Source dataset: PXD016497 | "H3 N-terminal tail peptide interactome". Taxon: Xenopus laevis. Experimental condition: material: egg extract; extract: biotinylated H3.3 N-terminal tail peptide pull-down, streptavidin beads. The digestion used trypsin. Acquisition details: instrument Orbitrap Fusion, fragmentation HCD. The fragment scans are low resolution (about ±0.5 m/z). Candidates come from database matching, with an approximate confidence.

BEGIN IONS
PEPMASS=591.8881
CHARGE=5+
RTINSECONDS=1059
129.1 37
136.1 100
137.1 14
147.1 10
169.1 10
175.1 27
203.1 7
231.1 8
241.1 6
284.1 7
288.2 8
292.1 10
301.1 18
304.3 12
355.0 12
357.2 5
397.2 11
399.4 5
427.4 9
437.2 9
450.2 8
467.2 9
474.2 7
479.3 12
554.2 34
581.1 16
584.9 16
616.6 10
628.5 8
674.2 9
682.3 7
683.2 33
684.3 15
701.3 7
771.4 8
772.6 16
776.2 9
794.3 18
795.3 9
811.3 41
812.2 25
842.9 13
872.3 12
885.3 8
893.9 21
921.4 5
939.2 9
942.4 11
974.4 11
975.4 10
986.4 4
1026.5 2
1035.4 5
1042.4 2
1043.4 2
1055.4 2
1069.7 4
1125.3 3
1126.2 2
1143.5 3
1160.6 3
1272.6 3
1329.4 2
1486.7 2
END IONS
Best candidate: YHGDKVATIGTKPDSNTPVYQESYER (near certain)
Molecular formula: C129H195N35O45
Bond coverage: 14 of 25
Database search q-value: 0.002
Neutral mass: 2954.404 Da
Order not fixed by the main ion series: Y1-H2, G3-A7, G10-T11, K12-T17
Peak identities:
175.1 y1 +R
304.3 y2 +E
467.2 y3 +Y
554.2 y4 +S
683.2 y5 +E
811.3 y6 +Q
974.4 y7 +Y
986.4 y17++
301.1 b2 +YH
771.4 b7
872.3 b8 +T
437.2 b8++
1143.5 b11 +IGT
893.9 b17++
942.4 b18++ +P
628.5 b18+++
450.2 y3-NH3
1055.4 y8-H2O
284.1 b2-NH3
682.3 b6-H2O
794.3 y13++ or y6-NH3
842.9 y14++ or b16++
136.1 immonium Y
684.3 y5 isotope
812.2 y6 isotope